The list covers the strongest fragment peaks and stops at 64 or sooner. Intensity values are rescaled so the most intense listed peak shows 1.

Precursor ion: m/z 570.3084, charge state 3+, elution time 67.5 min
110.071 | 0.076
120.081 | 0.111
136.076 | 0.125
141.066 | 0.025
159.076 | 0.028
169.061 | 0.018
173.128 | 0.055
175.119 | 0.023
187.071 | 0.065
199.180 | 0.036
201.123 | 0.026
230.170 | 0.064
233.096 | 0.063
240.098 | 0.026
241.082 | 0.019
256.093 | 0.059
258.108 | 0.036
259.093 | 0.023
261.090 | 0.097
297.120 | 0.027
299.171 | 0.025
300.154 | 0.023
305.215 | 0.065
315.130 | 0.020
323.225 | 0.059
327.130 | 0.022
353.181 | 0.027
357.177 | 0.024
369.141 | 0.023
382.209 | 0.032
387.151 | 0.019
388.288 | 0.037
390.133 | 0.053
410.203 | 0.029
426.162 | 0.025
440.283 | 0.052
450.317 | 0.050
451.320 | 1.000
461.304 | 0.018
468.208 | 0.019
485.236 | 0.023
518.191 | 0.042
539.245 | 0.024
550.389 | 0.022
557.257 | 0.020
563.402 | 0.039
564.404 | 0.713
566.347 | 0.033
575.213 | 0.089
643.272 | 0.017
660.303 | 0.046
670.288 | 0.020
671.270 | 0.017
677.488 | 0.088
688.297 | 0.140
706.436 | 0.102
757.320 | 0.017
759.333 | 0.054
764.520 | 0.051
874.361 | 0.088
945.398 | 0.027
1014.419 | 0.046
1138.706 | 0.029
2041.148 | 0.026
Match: MEEQGLADASLLK(+304.21)
Match probability: 99%
Formula: C67[13C]7H126N16[15N]2O25S | Calculated monoisotopic mass: 1707.9038 Da | Protein: Ataxin-10 (Atxn10, Q9ER24) | Species: Rattus norvegicus | Observed mass: 1707.903 Da
Fragment assignments:
- 451.32: y1
- 564.40: y2
- 688.30: b6
- 261.09: b2
- 575.21: b5
- 874.36: b8
- 677.49: y3
- 305.22: cleaved tag
- 187.07: internal AD
- 233.10: a2
- 173.13: internal SL-CO
- 759.33: b7
- 390.13: b3
- 764.52: y4
- 1014.42: b10-H2O
- 660.30: a6
- 518.19: b4
- 258.11: internal EQ
- 159.08: internal AS
- 297.12: internal EQG-H2O
- 945.40: b9
- 240.10: internal EQ-H2O
- 201.12: internal SL
- 141.07: internal AS-H2O
- 299.17: internal QGL
- 357.18: internal GLAD
- 300.15: internal LAD
- 369.14: internal EEQ-H2O
- 259.09: internal EE
- 315.13: internal EQG
- 670.29: b6-H2O
- 241.08: internal EE-H2O
- 387.15: internal EEQ
- 671.27: b6-NH3

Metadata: In terms of species, the sample is from Rattus norvegicus. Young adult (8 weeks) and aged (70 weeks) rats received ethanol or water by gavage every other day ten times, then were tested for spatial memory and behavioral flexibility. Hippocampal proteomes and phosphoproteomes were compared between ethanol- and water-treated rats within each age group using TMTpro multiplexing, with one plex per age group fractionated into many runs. Recorded for this sample: material: hippocampus; time: young adult (8 weeks old at start); tmt mix: ethanol gavage and water gavage rats; fraction: 13. Proteolytic enzyme: trypsin. For these measurements the instrument was Q Exactive HF.